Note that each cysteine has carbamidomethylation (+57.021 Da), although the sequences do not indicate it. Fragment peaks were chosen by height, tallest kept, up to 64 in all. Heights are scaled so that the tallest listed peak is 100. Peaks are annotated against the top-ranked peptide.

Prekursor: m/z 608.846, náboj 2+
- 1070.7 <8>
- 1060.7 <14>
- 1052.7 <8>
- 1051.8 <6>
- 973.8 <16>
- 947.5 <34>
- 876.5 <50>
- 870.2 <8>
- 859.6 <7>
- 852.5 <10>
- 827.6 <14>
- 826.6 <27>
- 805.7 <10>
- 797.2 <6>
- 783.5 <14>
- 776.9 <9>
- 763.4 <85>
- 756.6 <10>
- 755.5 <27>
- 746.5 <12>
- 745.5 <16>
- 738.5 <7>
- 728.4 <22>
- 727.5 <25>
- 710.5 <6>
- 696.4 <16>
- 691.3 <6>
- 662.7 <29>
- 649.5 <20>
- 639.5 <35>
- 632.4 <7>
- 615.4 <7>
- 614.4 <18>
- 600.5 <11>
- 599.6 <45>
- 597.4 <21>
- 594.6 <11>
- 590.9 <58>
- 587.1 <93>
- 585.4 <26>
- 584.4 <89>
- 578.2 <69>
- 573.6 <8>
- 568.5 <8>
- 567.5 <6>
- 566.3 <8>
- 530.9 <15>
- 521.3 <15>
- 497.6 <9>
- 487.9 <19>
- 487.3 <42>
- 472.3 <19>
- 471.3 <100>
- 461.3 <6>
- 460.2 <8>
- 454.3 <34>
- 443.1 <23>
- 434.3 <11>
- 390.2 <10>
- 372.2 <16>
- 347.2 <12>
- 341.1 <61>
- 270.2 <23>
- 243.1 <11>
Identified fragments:
347.2: y3
434.3: y4
521.3: y5
578.2: y6
649.5: y7
763.4: y8
876.5: y9
947.5: y10
1060.7: y11
530.9: y11++
270.2: b2
341.1: b3
454.3: b4
568.5: b5
639.5: b6
696.4: b7
783.5: b8
1070.7: b11
632.4: y7-NH3
859.6: y9-NH3
852.5: b9-H2O
755.5: a8
599.6: prec-H2O++
Assignment: [Carbamyl]-IIAINAGSSSLK
Reliability: fairly high, 90%
Modifications: carbamylation on the N-terminus | Chemical formula: C52H93N15O18 | Intensity explained: 42% | Backbone bonds with an ion: 10 of 11 | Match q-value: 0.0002 | Taxon: Bacillus subtilis | Stretches of unproven order: S10-L11

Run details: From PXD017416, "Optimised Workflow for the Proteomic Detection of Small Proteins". organism=Bacillus subtilis subsp. subtilis str. 168. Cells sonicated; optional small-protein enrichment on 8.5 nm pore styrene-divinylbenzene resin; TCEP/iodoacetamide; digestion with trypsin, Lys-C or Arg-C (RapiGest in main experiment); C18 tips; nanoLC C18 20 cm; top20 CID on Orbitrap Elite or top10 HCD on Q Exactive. The sample: strain: 168 trp+; material: cells; extract: Lys-C digest; method: LTQ Orbitrap Elite, CID. Digestion protease: trypsin. Spectra were acquired by CID fragmentation. MS2 resolution: low (0.5 m/z tolerance).